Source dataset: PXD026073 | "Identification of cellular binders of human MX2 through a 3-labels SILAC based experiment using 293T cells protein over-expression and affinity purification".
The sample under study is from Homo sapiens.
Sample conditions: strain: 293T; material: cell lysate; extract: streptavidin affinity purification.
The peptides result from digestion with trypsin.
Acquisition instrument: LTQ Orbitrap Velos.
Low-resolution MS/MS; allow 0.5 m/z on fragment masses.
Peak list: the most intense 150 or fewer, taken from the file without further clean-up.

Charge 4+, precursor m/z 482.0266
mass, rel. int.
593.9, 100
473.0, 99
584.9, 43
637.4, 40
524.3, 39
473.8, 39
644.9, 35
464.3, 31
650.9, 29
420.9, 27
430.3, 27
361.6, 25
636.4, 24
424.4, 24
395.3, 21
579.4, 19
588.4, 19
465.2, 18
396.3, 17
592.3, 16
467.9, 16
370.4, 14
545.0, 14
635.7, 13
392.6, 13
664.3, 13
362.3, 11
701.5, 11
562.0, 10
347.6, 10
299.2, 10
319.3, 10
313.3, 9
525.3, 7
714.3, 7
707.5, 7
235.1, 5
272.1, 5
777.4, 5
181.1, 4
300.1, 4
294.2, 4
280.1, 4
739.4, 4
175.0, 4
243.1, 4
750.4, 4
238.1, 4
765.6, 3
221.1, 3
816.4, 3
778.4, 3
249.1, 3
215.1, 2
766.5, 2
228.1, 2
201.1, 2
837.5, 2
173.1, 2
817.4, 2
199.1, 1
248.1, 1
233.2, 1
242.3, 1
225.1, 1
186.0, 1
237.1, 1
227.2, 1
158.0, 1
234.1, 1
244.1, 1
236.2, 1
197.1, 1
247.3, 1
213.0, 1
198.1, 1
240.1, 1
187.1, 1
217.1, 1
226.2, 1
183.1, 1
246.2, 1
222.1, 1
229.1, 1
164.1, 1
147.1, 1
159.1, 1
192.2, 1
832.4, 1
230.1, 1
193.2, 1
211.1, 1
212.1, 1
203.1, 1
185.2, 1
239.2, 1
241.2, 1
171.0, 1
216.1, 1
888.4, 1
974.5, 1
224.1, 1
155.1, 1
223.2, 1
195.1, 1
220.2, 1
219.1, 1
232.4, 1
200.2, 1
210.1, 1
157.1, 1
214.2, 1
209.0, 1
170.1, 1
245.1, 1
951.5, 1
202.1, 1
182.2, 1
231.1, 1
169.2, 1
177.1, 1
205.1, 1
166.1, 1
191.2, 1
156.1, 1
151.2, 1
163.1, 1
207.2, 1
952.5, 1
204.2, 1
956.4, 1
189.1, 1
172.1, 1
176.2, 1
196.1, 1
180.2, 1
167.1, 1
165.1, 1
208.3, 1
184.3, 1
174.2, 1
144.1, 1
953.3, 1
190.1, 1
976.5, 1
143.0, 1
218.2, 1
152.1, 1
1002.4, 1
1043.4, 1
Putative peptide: K[+4.0251]HLEINPDHSIIETLR[+6.0201]
Probability correct: 0.99
PTMs: a SILAC label on K1 and a heavy SILAC label on R16; Theoretical neutral mass: 1924.0775 Da; Precursor mass error: -0.1 ppm; Bond coverage: 9 of 15; Source protein: Heat shock protein HSP 90-alpha (HSP90AA1, P07900); Protein positions: 632-647; Species: Homo sapiens; Precursor neutral mass: 1924.077 Da
Assigned peaks: 181.1 y1 | 294.2 y2 | 313.3 b5++ | 319.3 y5++ | 370.4 b6++ | 392.6 b10+++ | 395.3 y3 | 430.3 b11+++ | 524.3 y4 | 525.3 y4 isotope | 545.0 b9++ or b14+++ | 579.4 b10-H2O++ | 584.9 y10-H2O++ | 588.4 b10++ | 593.9 y10++ | 637.4 y5 | 644.9 b11++ | 650.9 y11++ | 701.5 b12++ | 707.5 y12++ | 739.4 b6 | 750.4 y6 | 816.4 b14++